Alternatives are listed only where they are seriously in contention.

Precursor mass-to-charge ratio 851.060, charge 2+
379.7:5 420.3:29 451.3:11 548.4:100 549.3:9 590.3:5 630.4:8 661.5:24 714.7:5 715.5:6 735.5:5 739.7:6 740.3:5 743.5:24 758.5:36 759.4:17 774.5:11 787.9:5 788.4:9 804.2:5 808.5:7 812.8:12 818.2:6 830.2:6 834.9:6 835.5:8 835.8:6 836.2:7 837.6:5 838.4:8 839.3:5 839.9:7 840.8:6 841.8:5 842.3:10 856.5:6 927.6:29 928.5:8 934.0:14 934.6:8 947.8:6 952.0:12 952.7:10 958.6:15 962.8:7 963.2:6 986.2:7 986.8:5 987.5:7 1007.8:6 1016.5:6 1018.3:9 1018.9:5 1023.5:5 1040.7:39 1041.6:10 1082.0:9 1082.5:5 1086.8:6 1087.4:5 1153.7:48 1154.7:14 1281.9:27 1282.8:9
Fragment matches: {"b1": 420.3, "y1": 451.3, "y2": 548.4, "y2 isotope": 549.3, "b3": 630.4, "y3": 661.5, "a4": 715.5, "b4": 743.5, "y4": 774.5, "precursor-H2O++": 842.3, "b5": 856.5, "b6": 927.6, "b6 isotope": 928.5, "y6": 958.6, "b7": 1040.7, "b7 isotope": 1041.6, "b8": 1153.7, "b8 isotope": 1154.7, "y9": 1281.9, "y9 isotope": 1282.8}
ID: (tmtpro)-DPLLLAIIPK(tmtpro) (prob. 0.99)
Mods: a TMTpro tag on the N-terminus and a TMTpro tag on K10 | Protein's organism: Homo sapiens | Observed mass: 1700.105 Da | Stretches of unproven order: P2-L3

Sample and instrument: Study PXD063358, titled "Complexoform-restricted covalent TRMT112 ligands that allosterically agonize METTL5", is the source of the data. The sample was prepared from Homo sapiens. Sample details: strain: Ramos; material: cells; extract: streptavidin enrichment of probe-labelled proteins (protein-directed ABPP); method: TMT multiplex, MS3, Orbitrap; multiplexed conditions: DMSO or competitors FWG-1A, FWG-1B, FWG-2A, FWG-2B (50 µM, 3 h) followed by alkyne probes FWG-3A, FWG-3B, FWG-4A, FWG-4B (10 µM, 1 h); fraction: 10. The digestion used trypsin. Spectra were acquired by CID fragmentation. Fragment masses are of low resolution, good to about 0.5 m/z.